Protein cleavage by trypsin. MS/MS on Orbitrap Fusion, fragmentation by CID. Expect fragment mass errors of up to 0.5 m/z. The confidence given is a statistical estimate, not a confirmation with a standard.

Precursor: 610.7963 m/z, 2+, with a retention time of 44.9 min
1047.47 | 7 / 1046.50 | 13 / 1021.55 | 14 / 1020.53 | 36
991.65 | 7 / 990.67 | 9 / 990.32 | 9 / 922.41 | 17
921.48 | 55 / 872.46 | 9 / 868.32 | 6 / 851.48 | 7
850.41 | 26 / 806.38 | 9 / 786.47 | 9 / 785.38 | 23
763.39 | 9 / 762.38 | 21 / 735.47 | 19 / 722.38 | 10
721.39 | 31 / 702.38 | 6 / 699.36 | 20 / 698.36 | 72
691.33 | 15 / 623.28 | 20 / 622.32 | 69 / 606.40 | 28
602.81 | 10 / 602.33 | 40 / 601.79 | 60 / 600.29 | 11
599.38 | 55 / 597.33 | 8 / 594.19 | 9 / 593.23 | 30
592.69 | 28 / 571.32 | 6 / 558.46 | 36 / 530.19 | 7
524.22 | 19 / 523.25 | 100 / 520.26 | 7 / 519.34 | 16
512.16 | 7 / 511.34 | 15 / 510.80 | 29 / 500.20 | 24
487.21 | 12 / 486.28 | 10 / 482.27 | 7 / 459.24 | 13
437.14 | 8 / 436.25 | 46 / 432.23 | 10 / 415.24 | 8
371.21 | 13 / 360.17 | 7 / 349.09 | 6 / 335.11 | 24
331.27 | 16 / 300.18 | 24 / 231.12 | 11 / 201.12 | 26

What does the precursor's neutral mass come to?
By the relation M = (m/z − 1.00728) × 2, M is 1219.578 Da.

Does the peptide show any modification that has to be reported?
Yes, it has carbamidomethylation on C10.

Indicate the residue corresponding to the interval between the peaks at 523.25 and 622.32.
The step is 99.07; valine (V) has residue mass 99.07 and matches it.

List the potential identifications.
1. AEVAEVVSTC(+57.02)R	near certain, 99%

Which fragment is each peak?
201.12 [b2], 300.18 [b3], 335.11 [y2], 371.21 [b4], 436.25 [y3], 437.14 [y3 13C], 482.27 [b5-H2O], 500.20 [b5], 510.80 [y9^2], 523.25 [y4], 524.22 [y4 13C], 571.32 [a6], 599.38 [b6], 600.29 [b6 13C], 601.79 [p-H2O^2], 622.32 [y5], 623.28 [y5 13C], 698.36 [b7], 699.36 [b7 13C], 721.39 [y6], 722.38 [y6 13C], 785.38 [b8], 786.47 [b8 13C], 850.41 [y7], 851.48 [y7 13C], 868.32 [b9-H2O], 921.48 [y8], 922.41 [y8 13C], 1020.53 [y9], 1021.55 [y9 13C], 1046.50 [b10], 1047.47 [b10 13C]

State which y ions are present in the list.
y2, y3, y4, y5, y6, y7, y8 and y9.

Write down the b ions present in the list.
b2, b3, b4, b5, b6, b7, b8 and b10.